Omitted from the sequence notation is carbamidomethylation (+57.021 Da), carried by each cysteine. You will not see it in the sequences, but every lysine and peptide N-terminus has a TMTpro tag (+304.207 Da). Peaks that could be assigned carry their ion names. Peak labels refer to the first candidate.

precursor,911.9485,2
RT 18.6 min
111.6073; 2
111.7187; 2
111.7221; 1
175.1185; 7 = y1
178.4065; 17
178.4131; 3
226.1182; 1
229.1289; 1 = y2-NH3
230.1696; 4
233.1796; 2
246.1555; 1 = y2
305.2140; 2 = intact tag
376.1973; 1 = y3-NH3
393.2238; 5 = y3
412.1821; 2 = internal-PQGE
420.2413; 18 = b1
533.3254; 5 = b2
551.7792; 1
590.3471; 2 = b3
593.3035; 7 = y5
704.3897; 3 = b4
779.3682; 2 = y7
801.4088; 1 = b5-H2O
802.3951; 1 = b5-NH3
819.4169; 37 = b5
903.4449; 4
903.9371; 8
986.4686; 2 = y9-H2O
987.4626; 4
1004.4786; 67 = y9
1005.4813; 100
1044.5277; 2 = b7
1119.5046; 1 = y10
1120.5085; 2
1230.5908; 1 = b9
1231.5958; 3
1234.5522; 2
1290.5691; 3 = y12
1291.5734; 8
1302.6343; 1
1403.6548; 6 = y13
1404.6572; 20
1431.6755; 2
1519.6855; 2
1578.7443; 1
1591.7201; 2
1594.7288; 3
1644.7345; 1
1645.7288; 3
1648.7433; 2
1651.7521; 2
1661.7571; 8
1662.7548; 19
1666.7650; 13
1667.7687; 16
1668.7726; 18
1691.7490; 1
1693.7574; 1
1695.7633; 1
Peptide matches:
1. DIGNDPQGEAEFAR (prob. 99%)
Matched intensity: 39%
Bond coverage: 10 of 13
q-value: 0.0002
Organism: Homo sapiens
Measured neutral mass: 1821.882 Da
Stretches of unproven order: P6-Q7, G8-E9, A10-E11

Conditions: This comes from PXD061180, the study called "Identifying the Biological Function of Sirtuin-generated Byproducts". Taxonomy: Homo sapiens. Digestion protease: trypsin. MS instrument: Orbitrap Fusion Lumos | fragmentation: HCD.